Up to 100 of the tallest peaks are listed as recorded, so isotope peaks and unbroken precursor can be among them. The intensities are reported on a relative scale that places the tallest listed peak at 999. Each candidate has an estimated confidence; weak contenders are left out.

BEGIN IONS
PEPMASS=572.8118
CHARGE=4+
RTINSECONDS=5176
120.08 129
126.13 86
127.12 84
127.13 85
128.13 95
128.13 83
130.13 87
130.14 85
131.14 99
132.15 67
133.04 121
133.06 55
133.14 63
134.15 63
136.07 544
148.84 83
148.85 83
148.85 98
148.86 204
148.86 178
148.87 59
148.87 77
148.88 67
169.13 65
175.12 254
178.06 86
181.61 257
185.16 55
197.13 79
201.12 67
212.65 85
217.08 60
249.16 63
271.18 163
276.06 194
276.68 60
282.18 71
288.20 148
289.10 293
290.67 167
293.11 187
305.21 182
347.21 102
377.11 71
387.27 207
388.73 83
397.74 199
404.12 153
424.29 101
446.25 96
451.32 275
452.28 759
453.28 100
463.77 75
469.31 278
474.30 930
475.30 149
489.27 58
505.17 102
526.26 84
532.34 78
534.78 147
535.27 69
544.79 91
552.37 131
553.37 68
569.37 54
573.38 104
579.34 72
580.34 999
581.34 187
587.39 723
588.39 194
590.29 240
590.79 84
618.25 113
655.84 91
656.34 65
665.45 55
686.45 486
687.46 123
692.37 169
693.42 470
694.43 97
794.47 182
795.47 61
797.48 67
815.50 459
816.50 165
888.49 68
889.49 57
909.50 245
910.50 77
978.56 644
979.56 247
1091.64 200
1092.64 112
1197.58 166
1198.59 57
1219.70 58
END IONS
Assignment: (tmtpro)-FQLTDC(cam)QIYEVLSVIR, probability 99%
Mods: a TMTpro tag on the N-terminus and carbamidomethylation on C6
Calculated monoisotopic mass: 2287.2207 Da
Mass error: -1.1 ppm
Share of listed intensity explained: 71%
Cleavages seen: 15 of 15
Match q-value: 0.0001
Protein's organism: Homo sapiens
Neutral mass: 2287.218 Da
Order taken from the database: none
Matched peaks: [(580.34, "b2"), (474.30, "y4"), (452.28, "b1"), (587.39, "y5"), (978.56, "y8"), (136.07, "Y immonium"), (686.45, "y6"), (693.42, "b3"), (815.50, "y7"), (289.10, "internal-C(cam)Q"), (175.12, "y1"), (979.56, "y8 iso1"), (909.50, "b5"), (387.27, "y3"), (1091.64, "y9"), (588.39, "y5 iso1"), (276.06, "internal-DC(cam)"), (293.11, "internal-YE"), (581.34, "b2 iso1"), (305.21, "intact tag"), (794.47, "b4"), (1197.58, "b7"), (816.50, "y7 iso1"), (271.18, "y2-NH3"), (404.12, "internal-DC(cam)Q"), (475.30, "y4 iso1"), (288.20, "y2"), (120.08, "F immonium"), (687.46, "y6 iso1"), (133.04, "C(cam) immonium"), (1092.64, "y9 iso1"), (505.17, "internal-TDC(cam)Q"), (424.29, "a1"), (453.28, "b1 iso1"), (131.14, "reporter ion"), (694.43, "b3 iso1"), (128.13, "reporter ion"), (130.13, "reporter ion"), (126.13, "reporter ion"), (127.13, "reporter ion"), (130.14, "reporter ion"), (127.12, "reporter ion"), (128.13, "reporter ion"), (910.50, "b5 iso1"), (377.11, "internal-TDC(cam)"), (201.12, "internal-LS"), (132.15, "reporter ion"), (797.48, "y7-H2O"), (134.15, "reporter ion"), (133.14, "reporter ion"), (795.47, "b4 iso1"), (217.08, "internal-TD"), (1219.70, "y10"), (1198.59, "b7 iso1"), (569.37, "y5-H2O")]

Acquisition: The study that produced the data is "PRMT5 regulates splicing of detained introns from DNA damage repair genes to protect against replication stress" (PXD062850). Origin (species): Homo sapiens. Sample conditions: material: Merkel cell carcinoma cells. For digestion, trypsin was used. Setup: Orbitrap Eclipse, HCD.